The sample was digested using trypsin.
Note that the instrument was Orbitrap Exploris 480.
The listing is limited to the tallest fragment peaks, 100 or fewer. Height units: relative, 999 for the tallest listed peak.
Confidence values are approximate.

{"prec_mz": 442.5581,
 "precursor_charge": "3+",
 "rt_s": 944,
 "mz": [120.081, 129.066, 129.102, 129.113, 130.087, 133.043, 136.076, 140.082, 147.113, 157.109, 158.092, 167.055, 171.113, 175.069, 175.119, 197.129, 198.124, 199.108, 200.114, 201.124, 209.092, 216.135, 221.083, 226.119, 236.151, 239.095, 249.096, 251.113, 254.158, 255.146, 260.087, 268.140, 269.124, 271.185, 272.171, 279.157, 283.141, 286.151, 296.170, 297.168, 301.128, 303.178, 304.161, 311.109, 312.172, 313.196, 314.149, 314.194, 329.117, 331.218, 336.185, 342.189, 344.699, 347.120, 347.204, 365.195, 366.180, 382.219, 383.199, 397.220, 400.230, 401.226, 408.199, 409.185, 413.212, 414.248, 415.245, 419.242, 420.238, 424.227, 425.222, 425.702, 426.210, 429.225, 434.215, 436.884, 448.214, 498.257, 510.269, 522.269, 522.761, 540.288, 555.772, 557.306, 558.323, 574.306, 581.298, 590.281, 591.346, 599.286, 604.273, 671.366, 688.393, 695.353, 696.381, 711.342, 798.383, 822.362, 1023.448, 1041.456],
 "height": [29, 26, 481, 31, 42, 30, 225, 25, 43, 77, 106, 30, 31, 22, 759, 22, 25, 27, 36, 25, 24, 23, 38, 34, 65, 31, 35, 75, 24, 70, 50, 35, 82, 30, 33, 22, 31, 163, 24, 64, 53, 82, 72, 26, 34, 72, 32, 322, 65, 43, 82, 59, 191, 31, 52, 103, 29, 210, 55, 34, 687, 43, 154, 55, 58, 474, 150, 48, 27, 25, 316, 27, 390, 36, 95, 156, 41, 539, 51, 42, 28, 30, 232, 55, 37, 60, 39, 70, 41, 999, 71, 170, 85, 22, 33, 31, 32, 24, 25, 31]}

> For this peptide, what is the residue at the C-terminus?
It is arginine (R).

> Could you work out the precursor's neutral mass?
1324.652 Da, from (m/z − 1.00728) × 3.

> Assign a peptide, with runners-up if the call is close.
- KSDGSYPPYRR (very high)

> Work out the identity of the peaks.
y10^2 = 599.29, y1 = 175.12, y8^2 = 498.26, y2-NH3 = 314.19, y9^2 = 555.77, Y immonium = 136.08, y5^2 = 344.70, y5-NH3 = 671.37, precursor-NH3^3 = 436.88, y1-NH3 = 158.09, y5 = 688.39, y5-NH3^2 = 336.19, y1-H2O = 157.11, y10-H2O^2 = 590.28, y4-NH3 = 574.31, int. SDG = 260.09, y2 = 331.22, R immonium = 129.11, int. SDGS = 347.12, b2-NH3 = 199.11, b2-H2O = 198.12, y4^2 = 296.17, b2 = 216.14

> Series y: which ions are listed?
y1, y2, y4, y5, y8, y9 and y10.

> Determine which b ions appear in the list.
b2.

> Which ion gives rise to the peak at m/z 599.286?
What appears at m/z 599.286 is y10^2, namely the last 10 residues (SDGSYPPYRR), charge 2+.